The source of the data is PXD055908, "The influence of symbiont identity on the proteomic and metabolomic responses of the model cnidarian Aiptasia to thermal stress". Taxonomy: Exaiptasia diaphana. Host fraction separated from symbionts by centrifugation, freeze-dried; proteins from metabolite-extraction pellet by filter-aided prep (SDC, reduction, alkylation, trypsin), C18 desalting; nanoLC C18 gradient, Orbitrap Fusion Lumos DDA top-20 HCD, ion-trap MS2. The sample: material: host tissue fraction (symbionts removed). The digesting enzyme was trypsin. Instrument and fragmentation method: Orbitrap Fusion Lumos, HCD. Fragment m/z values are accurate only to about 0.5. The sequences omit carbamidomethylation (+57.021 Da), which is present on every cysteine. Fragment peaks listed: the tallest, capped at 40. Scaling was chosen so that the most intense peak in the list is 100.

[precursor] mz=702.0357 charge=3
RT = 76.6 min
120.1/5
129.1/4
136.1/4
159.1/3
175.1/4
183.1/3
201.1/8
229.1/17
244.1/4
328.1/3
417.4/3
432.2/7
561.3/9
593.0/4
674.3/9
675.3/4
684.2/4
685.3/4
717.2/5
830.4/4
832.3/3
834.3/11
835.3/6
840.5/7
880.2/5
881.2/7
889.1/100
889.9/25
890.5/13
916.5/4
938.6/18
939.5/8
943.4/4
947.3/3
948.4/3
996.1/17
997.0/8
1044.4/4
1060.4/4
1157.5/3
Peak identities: 175.1 = y1, 432.2 = y4, 561.3 = y5, 674.3 = y6, 834.3 = y7, 947.3 = y8, 1060.4 = y9, 840.5 = y14²⁺, 889.1 = y15²⁺, 938.6 = y16²⁺, 996.1 = y17²⁺, 229.1 = b2, 328.1 = b3, 1044.4 = b9, 1157.5 = b10, 244.1 = y2-H2O, 201.1 = a2, 136.1 = imm(Y), 675.3 = y6 M+1, 835.3 = y7 M+1
Putative peptide: IDVPANRYDLLCLEGLSR (prob. 0.99)
Molecular formula: C91H150N26O29S; Calculated mass: 2103.0783 Da; Error: +3.3 ppm; Share of listed intensity explained: 67%; Bonds covered: 11 of 17; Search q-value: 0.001; Protein: Phenylalanine--tRNA ligase beta subunit (A0A913X9C0); Residues: 58-75; Organism: Exaiptasia diaphana; Observed mass: 2103.085 Da